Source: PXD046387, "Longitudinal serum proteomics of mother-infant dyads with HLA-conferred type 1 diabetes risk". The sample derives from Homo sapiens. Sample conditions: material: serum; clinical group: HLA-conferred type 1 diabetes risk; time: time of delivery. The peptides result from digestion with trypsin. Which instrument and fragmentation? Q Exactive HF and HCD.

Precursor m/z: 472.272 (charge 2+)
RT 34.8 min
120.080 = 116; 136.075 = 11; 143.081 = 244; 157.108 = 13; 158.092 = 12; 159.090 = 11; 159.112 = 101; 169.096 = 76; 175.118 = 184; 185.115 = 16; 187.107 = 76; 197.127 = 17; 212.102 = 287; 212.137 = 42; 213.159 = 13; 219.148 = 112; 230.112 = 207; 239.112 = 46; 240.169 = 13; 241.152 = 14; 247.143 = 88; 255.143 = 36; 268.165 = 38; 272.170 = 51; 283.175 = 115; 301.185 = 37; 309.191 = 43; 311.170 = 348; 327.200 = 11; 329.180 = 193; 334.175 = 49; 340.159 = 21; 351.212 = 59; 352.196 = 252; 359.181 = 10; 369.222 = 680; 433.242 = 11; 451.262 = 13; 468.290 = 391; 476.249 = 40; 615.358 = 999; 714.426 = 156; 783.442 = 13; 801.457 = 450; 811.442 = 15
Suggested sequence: [+43.0058]-VSVFVPPR (highly likely)
PTMs: carbamylation on the N-terminus; Calculated mass: 942.5287 Da; Precursor neutral mass: 942.529 Da; Residues whose order the peaks leave open: none
Annotation: 120.08 -> immonium F | 143.08 -> b1 | 157.11 -> y1-H2O | 158.09 -> y1-NH3 | 159.11 -> SV-CO internal | 169.10 -> SV-H2O internal | 175.12 -> y1 | 187.11 -> SV internal | 197.13 -> VP internal | 212.10 -> b2-H2O | 219.15 -> VF-CO internal | 230.11 -> b2 | 247.14 -> VF internal | 255.14 -> y2-NH3 | 272.17 -> y2 | 301.19 -> a3 | 311.17 -> b3-H2O | 329.18 -> b3 | 334.18 -> SVF internal | 351.21 -> y3-H2O | 352.20 -> y3-NH3 | 369.22 -> y3 | 433.24 -> SVFV internal | 451.26 -> y4-NH3 | 468.29 -> y4 | 476.25 -> b4 | 615.36 -> y5 | 714.43 -> y6 | 783.44 -> y7-H2O | 801.46 -> y7